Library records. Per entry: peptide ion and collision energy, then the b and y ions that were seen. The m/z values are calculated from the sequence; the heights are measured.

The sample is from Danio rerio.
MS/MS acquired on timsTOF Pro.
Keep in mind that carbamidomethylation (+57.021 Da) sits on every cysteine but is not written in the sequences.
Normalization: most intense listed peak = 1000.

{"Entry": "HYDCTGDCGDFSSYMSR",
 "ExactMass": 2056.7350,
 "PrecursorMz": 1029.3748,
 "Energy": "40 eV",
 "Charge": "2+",
 "ms2": {"262.15": [500, "y(2)"], "301.13": [984, "b(2)"], "393.19": [531, "y(3)"], "416.16": [156, "b(3)"], "556.25": [719, "y(4)"], "576.19": [141, "b(4)"], "643.29": [406, "y(5)"], "677.23": [438, "b(5)"], "730.32": [141, "y(6)"], "734.26": [156, "b(6)"], "849.28": [1000, "b(7)"], "877.39": [625, "y(7)"], "992.41": [203, "y(8)"], "1009.31": [141, "b(8)"], "1049.44": [172, "y(9)"], "1181.36": [547, "b(10)"], "1209.47": [578, "y(10)"]}}

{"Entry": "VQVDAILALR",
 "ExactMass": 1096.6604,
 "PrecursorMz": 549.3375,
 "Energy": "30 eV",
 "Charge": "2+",
 "ms2": {"228.13": [100, "b(2)"], "288.20": [34, "y(2)"], "327.20": [28, "b(3)"], "359.24": [112, "y(3)"], "442.23": [24, "b(4)"], "472.32": [223, "y(4)"], "513.27": [33, "b(5)"], "585.41": [215, "y(5)"], "626.35": [13, "b(6)"], "656.45": [401, "y(6)"], "739.43": [2, "b(7)"], "771.47": [1000, "y(7)"], "998.60": [12, "y(9)"]}}

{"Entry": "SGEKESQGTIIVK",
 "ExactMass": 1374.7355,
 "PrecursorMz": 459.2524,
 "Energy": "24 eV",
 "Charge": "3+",
 "ms2": {"246.18": [469, "y(2)"], "266.12": [351, "b(5)++"], "274.10": [360, "b(3)"], "287.20": [504, "y(5)++"], "359.27": [387, "y(3)"], "373.67": [1000, "b(7)++"], "402.18": [450, "b(8)++"], "402.20": [432, "b(4)"], "472.35": [99, "y(4)"], "531.24": [396, "b(5)"], "551.83": [342, "y(10)++"], "573.40": [387, "y(5)"], "616.35": [270, "y(11)++"], "618.27": [414, "b(6)"], "630.42": [441, "y(6)"], "644.86": [450, "y(12)++"], "746.33": [81, "b(7)"], "758.48": [387, "y(7)"], "803.35": [306, "b(8)"], "845.51": [604, "y(8)"], "904.40": [180, "b(9)"], "974.55": [99, "y(9)"]}}

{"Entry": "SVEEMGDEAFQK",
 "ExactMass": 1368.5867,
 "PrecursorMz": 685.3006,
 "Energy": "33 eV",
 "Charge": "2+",
 "ms2": {"316.15": [1000, "b(3)"], "422.24": [672, "y(3)"], "445.19": [869, "b(4)"], "493.28": [787, "y(4)"], "576.23": [918, "b(5)"], "622.32": [967, "y(5)"], "633.25": [148, "b(6)"], "737.35": [492, "y(6)"], "794.37": [606, "y(7)"], "925.41": [180, "y(8)"], "1054.45": [164, "y(9)"], "1095.43": [312, "b(10)"], "1183.49": [344, "y(10)"]}}

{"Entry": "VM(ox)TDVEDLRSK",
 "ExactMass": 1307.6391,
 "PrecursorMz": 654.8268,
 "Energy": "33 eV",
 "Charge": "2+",
 "ms2": {"247.11": [229, "b(2)"], "348.16": [362, "b(3)"], "390.25": [192, "y(3)"], "463.19": [469, "b(4)"], "503.33": [1000, "y(4)"], "562.25": [129, "b(5)"], "618.36": [421, "y(5)"], "691.30": [129, "b(6)"], "747.40": [369, "y(6)"], "806.32": [33, "b(7)"], "846.47": [376, "y(7)"], "961.49": [321, "y(8)"], "1062.54": [144, "y(9)"], "1209.58": [33, "y(10)"]}}

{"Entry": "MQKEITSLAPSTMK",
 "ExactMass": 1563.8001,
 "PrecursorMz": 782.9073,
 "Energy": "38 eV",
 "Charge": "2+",
 "ms2": {"260.11": [342, "b(2)"], "278.15": [164, "y(2)"], "379.20": [62, "y(3)"], "388.20": [84, "b(3)"], "466.23": [119, "y(4)"], "517.24": [1000, "b(4)"], "563.29": [151, "y(5)"], "630.33": [86, "b(5)"], "634.32": [170, "y(6)"], "731.38": [132, "b(6)"], "747.41": [232, "y(7)"], "818.41": [105, "b(7)"], "834.44": [27, "y(8)"], "931.49": [97, "b(8)"], "935.49": [89, "y(9)"], "1002.53": [132, "b(9)"], "1048.57": [191, "y(10)"], "1177.61": [288, "y(11)"], "1186.61": [24, "b(11)"], "1287.66": [24, "b(12)"], "1305.71": [49, "y(12)"]}}

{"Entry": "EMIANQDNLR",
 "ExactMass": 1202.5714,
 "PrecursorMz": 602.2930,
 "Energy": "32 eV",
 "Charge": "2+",
 "ms2": {"261.09": [164, "b(2)"], "288.20": [231, "y(2)"], "374.17": [422, "b(3)"], "402.25": [369, "y(3)"], "517.27": [284, "y(4)"], "645.33": [196, "y(5)"], "759.37": [1000, "y(6)"], "830.41": [258, "y(7)"], "943.50": [58, "y(8)"], "1074.54": [231, "y(9)"]}}

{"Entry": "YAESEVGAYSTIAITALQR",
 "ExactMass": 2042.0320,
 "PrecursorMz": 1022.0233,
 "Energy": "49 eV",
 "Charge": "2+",
 "ms2": {"235.11": [564, "b(2)"], "303.18": [614, "y(2)"], "364.15": [921, "b(3)"], "416.26": [465, "y(3)"], "451.18": [198, "b(4)"], "487.30": [426, "y(4)"], "580.22": [446, "b(5)"], "588.35": [1000, "y(5)"], "679.29": [653, "b(6)"], "701.43": [366, "y(6)"], "736.31": [267, "b(7)"], "772.47": [257, "y(7)"], "807.35": [198, "b(8)"], "885.55": [436, "y(8)"], "970.42": [406, "b(9)"], "986.60": [218, "y(9)"], "1057.45": [178, "b(10)"], "1073.63": [178, "y(10)"], "1158.49": [218, "b(11)"], "1236.69": [89, "y(11)"], "1364.75": [456, "y(13)"]}}

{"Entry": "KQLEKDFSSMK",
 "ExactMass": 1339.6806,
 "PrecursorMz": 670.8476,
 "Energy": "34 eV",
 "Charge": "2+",
 "ms2": {"257.16": [842, "b(2)"], "278.15": [175, "y(2)"], "365.19": [316, "y(3)"], "370.24": [912, "b(3)"], "452.22": [702, "y(4)"], "499.29": [316, "b(4)"], "599.29": [1000, "y(5)"], "627.38": [684, "b(5)"], "714.31": [772, "y(6)"], "742.41": [895, "b(6)"], "842.41": [474, "y(7)"], "889.48": [158, "b(7)"], "971.45": [368, "y(8)"], "1063.54": [175, "b(9)"], "1084.53": [684, "y(9)"], "1194.58": [737, "b(10)"], "1212.59": [175, "y(10)"]}}

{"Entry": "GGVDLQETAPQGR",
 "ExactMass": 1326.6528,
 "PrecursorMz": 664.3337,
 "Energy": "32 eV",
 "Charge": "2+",
 "ms2": {"214.12": [81, "b(3)"], "232.14": [64, "y(2)"], "329.15": [493, "b(4)"], "360.20": [66, "y(3)"], "442.23": [270, "b(5)"], "457.25": [1000, "y(4)"], "528.29": [471, "y(5)"], "570.29": [24, "b(6)"], "629.34": [670, "y(6)"], "699.33": [143, "b(7)"], "758.38": [487, "y(7)"], "800.38": [22, "b(8)"], "871.42": [48, "b(9)"], "886.44": [447, "y(8)"], "999.52": [40, "y(9)"], "1096.53": [22, "b(11)"], "1114.55": [18, "y(10)"], "1153.55": [48, "b(12)"]}}

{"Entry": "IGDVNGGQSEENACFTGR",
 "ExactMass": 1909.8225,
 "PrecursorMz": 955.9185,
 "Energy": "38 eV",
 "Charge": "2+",
 "ms2": {"232.14": [1000, "y(2)"], "286.14": [218, "b(3)"], "333.19": [552, "y(3)"], "385.21": [701, "b(4)"], "480.26": [954, "y(4)"], "499.25": [126, "b(5)"], "556.27": [609, "b(6)"], "640.29": [448, "y(5)"], "711.32": [379, "y(6)"], "741.35": [103, "b(8)"], "825.37": [103, "y(7)"], "954.41": [126, "y(8)"], "957.43": [805, "b(10)"], "1170.48": [115, "y(10)"], "1298.54": [506, "y(11)"]}}

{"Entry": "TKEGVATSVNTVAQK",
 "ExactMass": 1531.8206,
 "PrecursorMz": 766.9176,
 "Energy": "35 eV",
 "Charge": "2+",
 "ms2": {"275.17": [374, "y(2)"], "346.21": [355, "y(3)"], "359.19": [1000, "b(3)"], "416.21": [60, "b(4)"], "445.28": [524, "y(4)"], "515.28": [151, "b(5)"], "546.32": [157, "y(5)"], "586.32": [367, "b(6)"], "660.37": [271, "y(6)"], "687.37": [223, "b(7)"], "759.44": [199, "y(7)"], "846.47": [120, "y(8)"], "873.47": [181, "b(9)"], "947.52": [120, "y(9)"], "1018.55": [277, "y(10)"], "1117.62": [241, "y(11)"], "1174.64": [283, "y(12)"], "1187.63": [60, "b(12)"], "1303.69": [265, "y(13)"]}}

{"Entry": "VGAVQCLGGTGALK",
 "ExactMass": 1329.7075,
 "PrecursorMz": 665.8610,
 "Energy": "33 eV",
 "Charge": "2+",
 "ms2": {"228.13": [257, "b(3)"], "260.20": [149, "y(2)"], "327.20": [68, "b(4)"], "331.23": [96, "y(3)"], "388.26": [186, "y(4)"], "455.26": [214, "b(5)"], "489.30": [146, "y(5)"], "546.32": [387, "y(6)"], "603.35": [594, "y(7)"], "615.29": [96, "b(6)"], "716.43": [381, "y(8)"], "728.38": [260, "b(7)"], "785.40": [81, "b(8)"], "842.42": [31, "b(9)"], "876.46": [1000, "y(9)"], "943.47": [77, "b(10)"], "1004.52": [334, "y(10)"], "1071.53": [56, "b(12)"], "1103.59": [180, "y(11)"], "1174.62": [31, "y(12)"], "1184.61": [31, "b(13)"], "1231.65": [136, "y(13)"]}}